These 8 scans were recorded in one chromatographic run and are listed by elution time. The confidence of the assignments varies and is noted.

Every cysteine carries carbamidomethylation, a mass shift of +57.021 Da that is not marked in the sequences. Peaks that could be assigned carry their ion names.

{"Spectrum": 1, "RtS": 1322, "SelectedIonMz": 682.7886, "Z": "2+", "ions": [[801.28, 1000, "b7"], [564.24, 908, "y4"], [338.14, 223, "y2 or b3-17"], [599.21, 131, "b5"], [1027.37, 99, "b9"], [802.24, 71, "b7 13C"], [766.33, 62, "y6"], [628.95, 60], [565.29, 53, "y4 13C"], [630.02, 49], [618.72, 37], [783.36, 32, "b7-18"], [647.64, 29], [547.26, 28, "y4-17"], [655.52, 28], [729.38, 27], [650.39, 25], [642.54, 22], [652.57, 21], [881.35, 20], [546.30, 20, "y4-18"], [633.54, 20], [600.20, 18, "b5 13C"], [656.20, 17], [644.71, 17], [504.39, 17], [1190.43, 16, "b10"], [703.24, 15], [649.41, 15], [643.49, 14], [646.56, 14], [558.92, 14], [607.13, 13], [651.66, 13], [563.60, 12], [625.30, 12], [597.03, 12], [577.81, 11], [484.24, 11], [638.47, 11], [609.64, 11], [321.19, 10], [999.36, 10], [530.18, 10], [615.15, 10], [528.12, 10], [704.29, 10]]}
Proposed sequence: [Gln->pyro-Glu]-QSREDSDPEYR
How sure: near certain
Competing matches: none close
Modified residues: cyclisation to pyroglutamate on the N-terminus

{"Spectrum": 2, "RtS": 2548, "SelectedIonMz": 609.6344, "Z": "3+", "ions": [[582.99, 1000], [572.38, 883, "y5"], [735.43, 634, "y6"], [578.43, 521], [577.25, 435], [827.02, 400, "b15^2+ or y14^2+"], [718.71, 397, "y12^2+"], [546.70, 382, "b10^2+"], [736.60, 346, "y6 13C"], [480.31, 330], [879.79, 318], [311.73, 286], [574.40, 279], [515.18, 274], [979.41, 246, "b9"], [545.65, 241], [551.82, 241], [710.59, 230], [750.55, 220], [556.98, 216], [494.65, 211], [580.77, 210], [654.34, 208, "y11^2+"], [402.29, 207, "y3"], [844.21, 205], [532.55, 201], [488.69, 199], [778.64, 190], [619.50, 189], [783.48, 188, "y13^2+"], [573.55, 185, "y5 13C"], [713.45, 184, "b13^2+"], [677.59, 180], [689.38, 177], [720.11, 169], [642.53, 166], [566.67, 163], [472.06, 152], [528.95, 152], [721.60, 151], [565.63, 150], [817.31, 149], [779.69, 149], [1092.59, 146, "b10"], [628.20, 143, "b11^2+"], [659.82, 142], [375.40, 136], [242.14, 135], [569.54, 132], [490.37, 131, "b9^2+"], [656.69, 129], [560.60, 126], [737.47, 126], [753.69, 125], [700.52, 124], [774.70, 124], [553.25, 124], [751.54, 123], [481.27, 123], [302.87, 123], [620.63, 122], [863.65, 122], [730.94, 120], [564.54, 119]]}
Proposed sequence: SSSEESRSEIYGLVQR
How sure: near certain
Competing matches: none close
Modified residues: none

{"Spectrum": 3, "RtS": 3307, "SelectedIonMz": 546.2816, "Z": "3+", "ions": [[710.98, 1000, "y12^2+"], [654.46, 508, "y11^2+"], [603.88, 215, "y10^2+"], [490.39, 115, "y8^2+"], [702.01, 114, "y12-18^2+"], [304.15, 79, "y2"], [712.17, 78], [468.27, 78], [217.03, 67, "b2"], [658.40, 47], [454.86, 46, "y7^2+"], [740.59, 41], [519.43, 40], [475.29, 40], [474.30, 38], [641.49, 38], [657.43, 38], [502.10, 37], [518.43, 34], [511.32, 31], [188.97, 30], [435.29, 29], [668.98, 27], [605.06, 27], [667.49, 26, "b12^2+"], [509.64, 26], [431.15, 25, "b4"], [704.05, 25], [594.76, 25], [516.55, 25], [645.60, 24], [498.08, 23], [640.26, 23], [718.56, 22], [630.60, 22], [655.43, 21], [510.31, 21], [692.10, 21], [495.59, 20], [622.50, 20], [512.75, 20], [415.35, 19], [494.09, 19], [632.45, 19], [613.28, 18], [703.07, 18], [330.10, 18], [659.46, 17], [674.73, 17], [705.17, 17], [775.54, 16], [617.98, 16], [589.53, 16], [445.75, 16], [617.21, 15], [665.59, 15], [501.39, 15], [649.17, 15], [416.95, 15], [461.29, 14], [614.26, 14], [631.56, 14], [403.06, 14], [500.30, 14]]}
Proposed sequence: SELTNLAGLYRDER
How sure: near certain
Competing matches: none close
Modified residues: none

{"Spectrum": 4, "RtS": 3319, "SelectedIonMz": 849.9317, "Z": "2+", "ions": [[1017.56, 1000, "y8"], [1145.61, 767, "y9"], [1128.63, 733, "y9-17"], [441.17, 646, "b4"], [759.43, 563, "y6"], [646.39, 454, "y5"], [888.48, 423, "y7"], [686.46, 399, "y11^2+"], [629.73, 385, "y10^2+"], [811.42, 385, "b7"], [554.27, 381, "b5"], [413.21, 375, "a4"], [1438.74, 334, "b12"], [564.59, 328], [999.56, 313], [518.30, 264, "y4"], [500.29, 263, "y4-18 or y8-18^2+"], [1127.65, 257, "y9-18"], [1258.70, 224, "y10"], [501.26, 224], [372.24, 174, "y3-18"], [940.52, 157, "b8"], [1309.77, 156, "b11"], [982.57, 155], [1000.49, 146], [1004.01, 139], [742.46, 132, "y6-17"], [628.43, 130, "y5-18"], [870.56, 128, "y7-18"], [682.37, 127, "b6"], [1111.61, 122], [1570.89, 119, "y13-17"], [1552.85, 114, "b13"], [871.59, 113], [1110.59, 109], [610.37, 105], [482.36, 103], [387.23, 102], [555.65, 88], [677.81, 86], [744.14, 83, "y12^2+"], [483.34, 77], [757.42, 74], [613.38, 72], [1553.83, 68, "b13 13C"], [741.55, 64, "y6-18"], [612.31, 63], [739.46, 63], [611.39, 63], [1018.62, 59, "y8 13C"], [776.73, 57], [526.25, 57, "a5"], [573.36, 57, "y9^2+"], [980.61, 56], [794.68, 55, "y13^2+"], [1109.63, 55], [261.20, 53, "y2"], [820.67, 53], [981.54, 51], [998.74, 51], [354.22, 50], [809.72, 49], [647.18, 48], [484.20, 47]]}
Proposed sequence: [Gln->pyro-Glu]-QTDLLQEELKQENK
How sure: near certain
Competing matches: none close
Modified residues: cyclisation to pyroglutamate on the N-terminus

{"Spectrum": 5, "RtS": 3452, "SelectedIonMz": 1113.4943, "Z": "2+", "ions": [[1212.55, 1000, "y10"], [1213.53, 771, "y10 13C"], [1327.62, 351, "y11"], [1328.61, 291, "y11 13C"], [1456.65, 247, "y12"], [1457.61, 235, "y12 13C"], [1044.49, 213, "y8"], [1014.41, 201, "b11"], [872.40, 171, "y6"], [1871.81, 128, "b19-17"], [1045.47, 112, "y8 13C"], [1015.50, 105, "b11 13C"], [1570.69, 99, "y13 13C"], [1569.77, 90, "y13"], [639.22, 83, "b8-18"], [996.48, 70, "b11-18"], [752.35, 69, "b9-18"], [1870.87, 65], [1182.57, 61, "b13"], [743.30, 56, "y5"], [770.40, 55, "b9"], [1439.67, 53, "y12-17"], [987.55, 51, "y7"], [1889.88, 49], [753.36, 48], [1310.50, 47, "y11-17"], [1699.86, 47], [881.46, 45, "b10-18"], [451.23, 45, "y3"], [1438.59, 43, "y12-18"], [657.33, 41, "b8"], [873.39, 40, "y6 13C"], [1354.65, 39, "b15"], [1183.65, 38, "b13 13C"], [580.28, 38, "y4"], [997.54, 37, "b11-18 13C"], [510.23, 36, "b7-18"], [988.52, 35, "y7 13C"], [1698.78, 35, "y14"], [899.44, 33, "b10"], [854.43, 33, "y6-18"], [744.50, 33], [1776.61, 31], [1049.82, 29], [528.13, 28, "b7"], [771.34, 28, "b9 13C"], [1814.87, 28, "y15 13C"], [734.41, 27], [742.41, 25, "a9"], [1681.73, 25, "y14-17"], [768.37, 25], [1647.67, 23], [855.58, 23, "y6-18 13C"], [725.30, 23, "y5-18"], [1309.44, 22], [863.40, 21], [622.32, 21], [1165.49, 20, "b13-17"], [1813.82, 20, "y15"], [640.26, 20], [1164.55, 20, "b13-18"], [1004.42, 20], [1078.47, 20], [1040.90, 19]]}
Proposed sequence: AGGGIGDEIEDPAGDEYEIYR
How sure: toss-up
Competing matches: AGGGIGDEIEDPAGDEYELYR (toss-up)
The sequence fits with Ile and with Leu.

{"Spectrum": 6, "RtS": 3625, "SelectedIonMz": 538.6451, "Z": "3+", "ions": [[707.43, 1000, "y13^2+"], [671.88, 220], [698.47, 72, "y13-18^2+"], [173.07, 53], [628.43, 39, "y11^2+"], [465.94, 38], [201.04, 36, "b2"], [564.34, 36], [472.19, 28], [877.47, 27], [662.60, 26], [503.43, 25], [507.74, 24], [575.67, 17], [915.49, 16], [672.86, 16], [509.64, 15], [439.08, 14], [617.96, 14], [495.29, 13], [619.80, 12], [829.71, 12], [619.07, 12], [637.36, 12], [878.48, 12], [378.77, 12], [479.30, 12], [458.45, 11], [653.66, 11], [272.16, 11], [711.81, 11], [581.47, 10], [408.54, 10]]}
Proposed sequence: VTSAALELVKQEGLR
How sure: very likely
Competing matches: none close
Modified residues: none

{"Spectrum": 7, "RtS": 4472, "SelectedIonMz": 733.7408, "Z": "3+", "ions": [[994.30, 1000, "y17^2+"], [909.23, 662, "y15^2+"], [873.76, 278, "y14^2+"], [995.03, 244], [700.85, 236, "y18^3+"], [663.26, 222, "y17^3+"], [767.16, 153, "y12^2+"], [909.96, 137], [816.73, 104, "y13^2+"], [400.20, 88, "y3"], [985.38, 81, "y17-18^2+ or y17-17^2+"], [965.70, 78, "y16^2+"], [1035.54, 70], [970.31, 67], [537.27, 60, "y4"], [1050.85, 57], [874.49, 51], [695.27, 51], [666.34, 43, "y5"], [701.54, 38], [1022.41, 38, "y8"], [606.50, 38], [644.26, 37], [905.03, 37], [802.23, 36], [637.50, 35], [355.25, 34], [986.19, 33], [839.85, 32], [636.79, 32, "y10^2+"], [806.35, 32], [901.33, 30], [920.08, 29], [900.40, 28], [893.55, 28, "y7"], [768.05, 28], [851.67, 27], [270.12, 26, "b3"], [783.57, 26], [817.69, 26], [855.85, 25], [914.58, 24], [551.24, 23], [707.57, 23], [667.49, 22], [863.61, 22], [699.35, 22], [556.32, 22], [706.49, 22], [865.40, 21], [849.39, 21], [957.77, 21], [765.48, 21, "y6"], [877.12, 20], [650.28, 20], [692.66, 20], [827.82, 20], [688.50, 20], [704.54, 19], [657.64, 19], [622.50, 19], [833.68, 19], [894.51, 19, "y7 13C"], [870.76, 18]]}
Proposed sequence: VLGIANVLFHLEQVEHPQR
How sure: near certain
Competing matches: none close
Modified residues: none

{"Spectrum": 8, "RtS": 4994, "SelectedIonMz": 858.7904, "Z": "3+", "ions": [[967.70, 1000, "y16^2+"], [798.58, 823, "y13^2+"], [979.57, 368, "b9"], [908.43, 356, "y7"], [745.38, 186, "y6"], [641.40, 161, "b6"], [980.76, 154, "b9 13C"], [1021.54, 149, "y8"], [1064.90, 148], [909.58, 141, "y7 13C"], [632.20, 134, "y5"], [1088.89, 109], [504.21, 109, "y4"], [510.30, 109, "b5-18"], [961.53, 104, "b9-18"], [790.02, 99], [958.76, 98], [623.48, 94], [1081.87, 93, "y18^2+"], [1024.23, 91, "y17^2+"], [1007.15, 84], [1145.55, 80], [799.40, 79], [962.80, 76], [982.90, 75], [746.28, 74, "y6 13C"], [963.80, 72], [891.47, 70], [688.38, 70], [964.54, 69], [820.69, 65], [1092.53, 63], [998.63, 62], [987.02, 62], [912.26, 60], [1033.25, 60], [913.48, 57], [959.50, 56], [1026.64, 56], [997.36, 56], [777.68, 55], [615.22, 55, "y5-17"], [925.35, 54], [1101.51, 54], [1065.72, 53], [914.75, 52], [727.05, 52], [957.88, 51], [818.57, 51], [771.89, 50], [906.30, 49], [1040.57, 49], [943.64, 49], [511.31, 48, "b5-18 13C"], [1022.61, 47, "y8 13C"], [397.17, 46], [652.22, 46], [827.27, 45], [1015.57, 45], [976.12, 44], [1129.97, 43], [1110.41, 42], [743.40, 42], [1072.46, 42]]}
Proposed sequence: LSVLDLPLQPFSGWLYLQDQNK
How sure: very likely
Competing matches: none close
Modified residues: none

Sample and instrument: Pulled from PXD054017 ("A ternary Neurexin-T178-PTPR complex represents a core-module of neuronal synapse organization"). The study covers Mus musculus and Rattus norvegicus. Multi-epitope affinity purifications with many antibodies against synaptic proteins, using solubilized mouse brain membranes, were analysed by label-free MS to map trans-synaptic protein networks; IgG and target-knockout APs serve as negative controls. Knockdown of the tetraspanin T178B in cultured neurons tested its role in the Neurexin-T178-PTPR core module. Sample details: material: brain membrane fraction; treatment: affinity purification with anti-GBRG2; method: Orbitrap Elite, CID top10. Digestion: trypsin. Fragments were measured at unit resolution, so match them within 0.5 m/z.